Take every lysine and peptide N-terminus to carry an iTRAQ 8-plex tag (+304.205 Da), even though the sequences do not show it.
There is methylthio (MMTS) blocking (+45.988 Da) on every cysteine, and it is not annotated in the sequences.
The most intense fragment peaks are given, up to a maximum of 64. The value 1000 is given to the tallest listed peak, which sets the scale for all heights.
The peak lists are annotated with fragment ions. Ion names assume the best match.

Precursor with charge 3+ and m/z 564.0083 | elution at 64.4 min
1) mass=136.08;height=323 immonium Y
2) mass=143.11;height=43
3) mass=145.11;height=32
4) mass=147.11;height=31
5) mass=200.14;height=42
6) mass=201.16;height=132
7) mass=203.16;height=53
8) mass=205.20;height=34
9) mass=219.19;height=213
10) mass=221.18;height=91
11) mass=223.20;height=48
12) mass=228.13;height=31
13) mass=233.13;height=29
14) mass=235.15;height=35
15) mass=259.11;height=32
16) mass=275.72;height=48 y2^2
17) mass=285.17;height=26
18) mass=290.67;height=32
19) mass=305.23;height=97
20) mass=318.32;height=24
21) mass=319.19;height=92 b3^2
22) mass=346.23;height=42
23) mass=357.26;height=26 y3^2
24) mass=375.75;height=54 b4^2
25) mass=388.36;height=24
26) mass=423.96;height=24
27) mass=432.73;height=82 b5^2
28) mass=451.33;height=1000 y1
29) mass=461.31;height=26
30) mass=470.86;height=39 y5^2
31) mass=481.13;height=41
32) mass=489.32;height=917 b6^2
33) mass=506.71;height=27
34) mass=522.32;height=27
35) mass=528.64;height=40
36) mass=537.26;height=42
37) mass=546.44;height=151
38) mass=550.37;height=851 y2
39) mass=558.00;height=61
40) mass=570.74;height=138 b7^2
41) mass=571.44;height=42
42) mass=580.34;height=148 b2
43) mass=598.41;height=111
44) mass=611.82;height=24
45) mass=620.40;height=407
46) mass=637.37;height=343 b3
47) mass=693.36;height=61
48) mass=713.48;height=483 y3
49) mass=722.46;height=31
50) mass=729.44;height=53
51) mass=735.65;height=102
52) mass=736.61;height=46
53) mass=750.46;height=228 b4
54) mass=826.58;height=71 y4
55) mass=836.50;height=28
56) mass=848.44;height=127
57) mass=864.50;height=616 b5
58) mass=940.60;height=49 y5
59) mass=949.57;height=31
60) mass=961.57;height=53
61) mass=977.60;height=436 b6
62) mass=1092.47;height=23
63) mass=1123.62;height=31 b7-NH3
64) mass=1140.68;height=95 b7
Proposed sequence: FQGLNLYVK (0.99)
Elemental formula: C66[13C]14H128N18[15N]2O19; Calculated mass: 1689.0075 Da; Error: -2.6 ppm; Matched intensity: 69%; Bond coverage: 7 of 8

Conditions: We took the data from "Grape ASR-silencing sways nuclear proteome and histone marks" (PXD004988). Sampled organism(s): Vitis vinifera. The study examines how RNAi knockdown of the grape ASR gene VvMSA affects the nuclear proteome of embryogenic cells. Nuclear proteins from wild-type and VvMSA-RNAi cells, four biological replicates each, were split into three sequential extraction fractions. Each fraction set was compared by iTRAQ 8-plex after SCX peptide fractionation. Sample conditions: strain: 41B embryogenic cell line; material: nuclei of embryogenic suspension cells; medium: half-strength MS medium with glycerol, maltose and naphthoxyacetic acid; extract: NaCl fraction (nucleosolic proteins); itraq mix: wild type (4 channels) and VvMSA-RNAi (4 channels). Digestion: trypsin. Spectrometer: LTQ Orbitrap Velos. Fragments were measured at unit resolution, so match them within 0.5 m/z.